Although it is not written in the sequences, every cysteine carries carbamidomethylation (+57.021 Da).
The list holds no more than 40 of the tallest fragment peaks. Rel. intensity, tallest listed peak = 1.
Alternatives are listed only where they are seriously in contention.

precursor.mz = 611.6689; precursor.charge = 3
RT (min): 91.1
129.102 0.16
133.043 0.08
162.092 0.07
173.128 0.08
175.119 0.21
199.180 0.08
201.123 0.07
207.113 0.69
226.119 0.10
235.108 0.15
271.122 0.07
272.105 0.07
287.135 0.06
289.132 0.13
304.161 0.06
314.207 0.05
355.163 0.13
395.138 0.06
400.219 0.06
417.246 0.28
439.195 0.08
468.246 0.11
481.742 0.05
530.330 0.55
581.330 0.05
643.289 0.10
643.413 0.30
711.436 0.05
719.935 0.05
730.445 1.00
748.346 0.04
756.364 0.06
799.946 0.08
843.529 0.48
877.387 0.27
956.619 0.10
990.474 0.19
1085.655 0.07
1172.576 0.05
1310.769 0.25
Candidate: SFCKPQELLSLLIER (tentative); SFCKPQELLSLIIER (tentative)
These differ only by I and L, which have the same mass.
Neutral mass: 1831.985 Da
Ion assignments (best match):
- 133.043: Imm-C(cam)
- 173.128: internal LS-28
- 175.119: y1
- 201.123: internal LS
- 207.113: a2
- 226.119: internal PQ
- 235.108: b2
- 287.135: y2-17
- 289.132: internal CK
- 304.161: y2
- 314.207: internal LLS
- 355.163: internal PQE
- 395.138: b3
- 400.219: y3-17
- 417.246: y3
- 439.195: b7^2
- 468.246: internal PQEL
- 530.330: y4
- 581.330: internal PQELL
- 643.413: y5
- 719.935: y12^2
- 730.445: y6
- 748.346: b6
- 799.946: y13^2
- 843.529: y7
- 877.387: b7
- 956.619: y8
- 990.474: b8
- 1085.655: y9
- 1172.576: b10-18
- 1310.769: y11

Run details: The sample is from Homo sapiens. Digestion of the proteins employed trypsin. The fragmentation method was HCD.